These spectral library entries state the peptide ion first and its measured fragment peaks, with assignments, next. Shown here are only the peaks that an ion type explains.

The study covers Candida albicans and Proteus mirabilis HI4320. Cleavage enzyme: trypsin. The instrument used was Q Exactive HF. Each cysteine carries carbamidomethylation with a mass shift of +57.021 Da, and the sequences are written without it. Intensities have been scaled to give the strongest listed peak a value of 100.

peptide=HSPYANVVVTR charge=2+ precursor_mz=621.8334
136.076,17 (Y immonium)
158.092,15 (y1-NH3+)
175.119,92 (y1+)
197.104,42 (a2+)
225.098,100 (b2+)
332.159,11 (int. PYA)
375.235,8 (y3+)
474.307,9 (y4+)
545.274,16 (int. PYANV)
687.409,10 (y6+)
921.517,20 (y8+)
1018.567,92 (y9+)
1105.594,17 (y10+)
Match probability: 0.99